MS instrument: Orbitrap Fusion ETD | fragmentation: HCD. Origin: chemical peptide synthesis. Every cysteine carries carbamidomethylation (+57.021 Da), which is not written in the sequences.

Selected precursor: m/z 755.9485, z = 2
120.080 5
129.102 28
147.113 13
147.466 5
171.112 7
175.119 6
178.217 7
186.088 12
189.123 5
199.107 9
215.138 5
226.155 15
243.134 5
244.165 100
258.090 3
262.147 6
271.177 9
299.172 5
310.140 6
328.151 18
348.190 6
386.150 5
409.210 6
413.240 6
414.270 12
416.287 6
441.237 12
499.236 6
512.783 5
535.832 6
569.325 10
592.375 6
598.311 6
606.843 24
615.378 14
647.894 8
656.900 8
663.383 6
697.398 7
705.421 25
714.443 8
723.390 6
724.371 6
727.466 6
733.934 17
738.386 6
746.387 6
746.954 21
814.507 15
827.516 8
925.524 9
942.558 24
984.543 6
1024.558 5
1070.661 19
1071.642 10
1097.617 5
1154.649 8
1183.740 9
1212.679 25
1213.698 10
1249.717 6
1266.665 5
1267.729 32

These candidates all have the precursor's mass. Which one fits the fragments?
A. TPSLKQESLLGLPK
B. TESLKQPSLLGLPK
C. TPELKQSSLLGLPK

It's C: TPELKQSSLLGLPK. b and y ions matched in the spectrum: 11 for A, 9 for B and 21 for C.

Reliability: 0.99
Fragment annotation:
mz,ion
129.102,y1-H2O
147.113,y1
171.112,a2
199.107,b2
215.138,int. EL-CO
226.155,y2-H2O
243.134,int. EL
244.165,y2
310.140,b3-H2O
328.151,b3
413.240,a4
414.270,y4
441.237,b4
535.832,y10++
569.325,b5
592.375,y11++
647.894,y12-H2O++
656.900,y12++
697.398,b6
705.421,y13++
727.466,y7
746.954,prec-H2O++
814.507,y8
925.524,y9-NH3
942.558,y9
984.543,b9
1070.661,y10
1097.617,b10
1154.649,b11
1183.740,y11
1249.717,b12-H2O
1267.729,b12